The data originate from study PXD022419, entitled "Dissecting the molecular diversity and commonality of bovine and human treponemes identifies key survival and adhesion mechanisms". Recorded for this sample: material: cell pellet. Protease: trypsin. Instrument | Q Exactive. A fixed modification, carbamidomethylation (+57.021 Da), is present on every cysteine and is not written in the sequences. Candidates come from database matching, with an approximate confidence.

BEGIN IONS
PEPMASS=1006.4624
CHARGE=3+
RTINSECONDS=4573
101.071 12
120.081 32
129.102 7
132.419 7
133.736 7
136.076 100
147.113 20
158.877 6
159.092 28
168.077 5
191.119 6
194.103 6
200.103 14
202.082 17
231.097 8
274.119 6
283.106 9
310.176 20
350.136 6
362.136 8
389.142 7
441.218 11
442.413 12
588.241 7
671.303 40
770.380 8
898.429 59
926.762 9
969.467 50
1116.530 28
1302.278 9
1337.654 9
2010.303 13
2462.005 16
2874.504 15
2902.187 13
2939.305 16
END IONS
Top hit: NSSTGTGVLSWDYAQGNYFAGAVTEMYK - good
Modifications: none; Formula: C134H193N33O45S; Error: +3.5 ppm; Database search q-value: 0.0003; Source protein: Extracellular solute-binding protein (HMPREF9195_01649, A0AA87TEN7); Location: 230-257; Neutral mass: 3016.365 Da
Annotation:
- imm. Y, 136.076
- y8, 898.429
- y9, 969.467
- y5, 671.303
- imm. F, 120.081
- imm. W, 159.092
- y10, 1116.530
- y2, 310.176
- y1, 147.113
- b2, 202.082
- int AQ, 200.103
- imm. Q, 101.071
- y3, 441.218
- int TEM, 362.136
- int TE, 231.097
- y6, 770.380
- int SWD, 389.142
- y1-H2O, 129.102
- int DYA, 350.136
- int SW, 274.119